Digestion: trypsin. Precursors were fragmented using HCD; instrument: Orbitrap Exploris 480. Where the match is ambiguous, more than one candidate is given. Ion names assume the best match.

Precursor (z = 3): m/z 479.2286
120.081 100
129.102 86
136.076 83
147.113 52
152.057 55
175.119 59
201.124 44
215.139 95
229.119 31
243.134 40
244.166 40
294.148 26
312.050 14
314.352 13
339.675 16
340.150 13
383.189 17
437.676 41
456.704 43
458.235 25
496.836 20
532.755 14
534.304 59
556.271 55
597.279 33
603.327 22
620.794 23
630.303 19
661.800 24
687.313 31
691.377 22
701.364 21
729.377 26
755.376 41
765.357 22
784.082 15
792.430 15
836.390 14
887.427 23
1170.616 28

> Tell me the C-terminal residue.
That is arginine (R).

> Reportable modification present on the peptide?
Yes, this peptide has oxidation on M11.

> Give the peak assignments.
- y1, 175.119
- a2, 215.139
- b2, 243.134
- y4-64, 458.235
- y9^2, 532.755
- y10^2, 597.279
- y11^2, 661.800
- y6-64, 701.364
- y6, 765.357
- y7, 836.390
- y8-64, 887.427

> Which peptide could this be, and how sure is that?
#1 LEELDADKAEM[Oxidation]R - 99%

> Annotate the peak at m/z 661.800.
m/z 661.800 is identified as y11^2, representing the last 11 residues (EELDADKAEMR), charge 2+.

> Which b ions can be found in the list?
b2.

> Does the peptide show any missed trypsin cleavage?
n = 1; after K8.

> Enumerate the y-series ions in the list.
y1, y6, y7, y9, y10 and y11.